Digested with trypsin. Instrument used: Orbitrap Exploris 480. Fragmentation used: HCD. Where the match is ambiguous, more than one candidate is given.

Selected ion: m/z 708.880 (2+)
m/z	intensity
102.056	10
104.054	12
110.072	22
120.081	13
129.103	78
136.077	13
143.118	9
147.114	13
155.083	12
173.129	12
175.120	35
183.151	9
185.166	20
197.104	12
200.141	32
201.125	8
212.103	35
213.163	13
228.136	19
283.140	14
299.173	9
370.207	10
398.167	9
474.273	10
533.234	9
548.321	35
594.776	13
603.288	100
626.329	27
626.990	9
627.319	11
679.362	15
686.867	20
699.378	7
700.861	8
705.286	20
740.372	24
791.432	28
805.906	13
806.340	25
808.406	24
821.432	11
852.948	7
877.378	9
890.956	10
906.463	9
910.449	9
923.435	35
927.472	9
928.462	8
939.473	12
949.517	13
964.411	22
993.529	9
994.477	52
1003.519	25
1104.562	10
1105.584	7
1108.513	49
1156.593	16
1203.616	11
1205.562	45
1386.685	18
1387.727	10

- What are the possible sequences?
  GRVTPDMLGIMAR
Confidence: secure, 99%

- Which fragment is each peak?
  104.054 -> Imm-M, 175.120 -> y1, 197.104 -> b2-NH3, 626.329 -> b6, 791.432 -> y7, 906.463 -> y8, 910.449 -> b9-NH3, 927.472 -> b9, 1003.519 -> y9, 1104.562 -> y10, 1203.616 -> y11
Looks chimeric with: LVPNADEMPLYR, charge 2, m/z 709.37; its peaks: 548.321 -> y4, 679.362 -> y5, 808.406 -> y6, 923.435 -> y7, 994.477 -> y8, 1108.513 -> y9, 1205.562 -> y10